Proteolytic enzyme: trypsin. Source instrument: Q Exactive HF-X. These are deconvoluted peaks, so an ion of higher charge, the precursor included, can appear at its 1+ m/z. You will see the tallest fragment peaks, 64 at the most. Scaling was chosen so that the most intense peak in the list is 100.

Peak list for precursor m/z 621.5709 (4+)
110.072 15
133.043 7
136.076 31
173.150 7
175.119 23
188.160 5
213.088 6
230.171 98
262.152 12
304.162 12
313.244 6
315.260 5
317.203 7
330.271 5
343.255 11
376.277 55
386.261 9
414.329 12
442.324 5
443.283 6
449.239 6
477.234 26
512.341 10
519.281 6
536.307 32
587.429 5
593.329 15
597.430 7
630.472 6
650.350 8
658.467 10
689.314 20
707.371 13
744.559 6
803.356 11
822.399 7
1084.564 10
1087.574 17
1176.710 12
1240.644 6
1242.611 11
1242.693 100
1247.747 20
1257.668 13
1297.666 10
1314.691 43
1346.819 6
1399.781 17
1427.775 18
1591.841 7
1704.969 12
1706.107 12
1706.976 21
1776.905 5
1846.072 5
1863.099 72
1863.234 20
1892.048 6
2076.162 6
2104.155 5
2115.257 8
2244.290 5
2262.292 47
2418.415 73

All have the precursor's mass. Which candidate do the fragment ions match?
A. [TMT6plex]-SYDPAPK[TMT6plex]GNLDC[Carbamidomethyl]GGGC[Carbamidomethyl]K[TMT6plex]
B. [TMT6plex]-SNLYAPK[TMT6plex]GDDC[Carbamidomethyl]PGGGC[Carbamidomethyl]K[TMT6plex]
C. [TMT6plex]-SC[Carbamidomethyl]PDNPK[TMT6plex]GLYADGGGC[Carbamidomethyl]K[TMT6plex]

Candidate C, [TMT6plex]-SC[Carbamidomethyl]PDNPK[TMT6plex]GLYADGGGC[Carbamidomethyl]K[TMT6plex].

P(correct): 99%
Fragment matches: 133.04 -> immonium C(cam) | 136.08 -> immonium Y | 230.17 -> tag ion | 317.20 -> b1 | 376.28 -> y1 | 449.24 -> a2 | 477.23 -> b2 | 512.34 -> int(PK[TMT6plex]G) | 519.28 -> y2-NH3 | 536.31 -> y2 | 593.33 -> y3 | 650.35 -> y4 | 689.31 -> b4 | 707.37 -> y5 | 803.36 -> b5 | 822.40 -> y6 | 1240.64 -> b7-NH3 | 1257.67 -> b7 | 1297.67 -> b8-NH3 | 1314.69 -> b8 | 1399.78 -> a9 | 1427.78 -> b9 | 1776.91 -> b12